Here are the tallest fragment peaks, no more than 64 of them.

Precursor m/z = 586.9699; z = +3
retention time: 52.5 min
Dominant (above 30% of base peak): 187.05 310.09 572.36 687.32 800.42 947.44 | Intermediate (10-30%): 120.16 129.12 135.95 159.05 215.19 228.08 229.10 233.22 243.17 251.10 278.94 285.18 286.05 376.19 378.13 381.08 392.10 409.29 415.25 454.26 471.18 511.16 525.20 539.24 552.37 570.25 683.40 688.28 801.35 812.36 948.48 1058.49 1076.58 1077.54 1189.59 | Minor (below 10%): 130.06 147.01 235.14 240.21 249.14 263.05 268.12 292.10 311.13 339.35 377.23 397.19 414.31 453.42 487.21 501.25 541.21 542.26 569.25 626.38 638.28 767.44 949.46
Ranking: {"GEVQGVLEFIDYVYK": "very strong, 99%"}
PTMs: none
Elemental formula: C83H123N17O25
Theoretical neutral mass: 1757.8876 Da
Precursor error: +0.2 ppm
Order taken from the database: G1-E2, V3-Q4
Ion assignments: y1 = 147.01; y2 = 310.09; y3 = 409.29; y4 = 572.36; y5 = 687.32; y6 = 800.42; y7 = 947.44; y8 = 1076.58; y8^2+ = 539.24; y9 = 1189.59; b2 = 187.05; b4 = 414.31; b5 = 471.18; b6 = 570.25; b7 = 683.40; b8 = 812.36; y1-H2O = 129.12; y2-H2O = 292.10; y8-H2O = 1058.49; b3-H2O = 268.12; b4-NH3 = 397.19; a2 = 159.05; a6 = 542.26; imm. F = 120.16; imm. Y = 135.95; y5 M+1 = 688.28; y6 M+1 = 801.35; y7 M+1 = 948.48; y8 M+1 = 1077.54

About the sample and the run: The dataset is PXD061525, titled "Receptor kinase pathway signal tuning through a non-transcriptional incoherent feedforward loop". Species of origin: Arabidopsis thaliana. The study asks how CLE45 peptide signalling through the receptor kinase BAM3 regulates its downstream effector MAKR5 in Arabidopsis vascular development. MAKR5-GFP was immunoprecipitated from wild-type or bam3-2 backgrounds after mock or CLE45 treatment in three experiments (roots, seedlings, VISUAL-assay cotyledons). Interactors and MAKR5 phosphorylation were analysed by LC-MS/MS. Conditions of this sample: treatment: CLE45 peptide; material: roots; dose: 20 nM; time: 3 h treatment; extract: anti-GFP immunoprecipitate, gel lane 15-250 kDa. The digesting enzyme was trypsin. Note that the instrument was Orbitrap Fusion. Low-resolution MS/MS; allow 0.5 m/z on fragment masses.